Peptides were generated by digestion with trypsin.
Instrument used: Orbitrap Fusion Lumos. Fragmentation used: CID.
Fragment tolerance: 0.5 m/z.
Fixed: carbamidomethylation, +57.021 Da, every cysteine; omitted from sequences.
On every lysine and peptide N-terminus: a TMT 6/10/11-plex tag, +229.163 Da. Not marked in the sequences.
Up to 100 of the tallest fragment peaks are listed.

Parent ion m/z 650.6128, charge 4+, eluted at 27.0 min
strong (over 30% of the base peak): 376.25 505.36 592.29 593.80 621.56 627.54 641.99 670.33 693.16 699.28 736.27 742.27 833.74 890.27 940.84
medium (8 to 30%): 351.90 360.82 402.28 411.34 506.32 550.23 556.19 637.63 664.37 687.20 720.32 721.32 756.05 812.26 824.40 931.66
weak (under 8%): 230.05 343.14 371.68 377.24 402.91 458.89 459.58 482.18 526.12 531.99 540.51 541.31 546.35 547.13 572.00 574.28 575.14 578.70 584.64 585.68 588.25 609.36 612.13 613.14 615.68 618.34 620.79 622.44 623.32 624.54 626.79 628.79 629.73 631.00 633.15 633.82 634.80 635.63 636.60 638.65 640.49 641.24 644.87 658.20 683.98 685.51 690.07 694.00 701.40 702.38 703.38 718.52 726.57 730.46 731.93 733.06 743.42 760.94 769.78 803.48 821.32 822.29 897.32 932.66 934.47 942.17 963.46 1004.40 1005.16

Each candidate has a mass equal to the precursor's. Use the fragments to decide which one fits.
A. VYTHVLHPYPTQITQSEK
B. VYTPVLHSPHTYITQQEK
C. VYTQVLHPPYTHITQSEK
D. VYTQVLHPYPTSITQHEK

Choose A, VYTHVLHPYPTQITQSEK.

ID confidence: 0.99
Annotation: 360.82 y4++; 376.25 y1+; 377.24 y1+ iso1; 411.34 y5++; 505.36 y2+; 506.32 y2+ iso1; 556.19 b12+++; 592.29 y3+; 593.80 b13+++; 627.54 b14+++; 670.33 b9++ or b15+++; 699.28 b16+++; 720.32 y4+; 721.32 y4+ iso1; 730.46 b4+; 742.27 b17+++; 824.40 b12-H2O++; 833.74 b12++; 890.27 b13++; 931.66 b14-H2O++; 940.84 b14++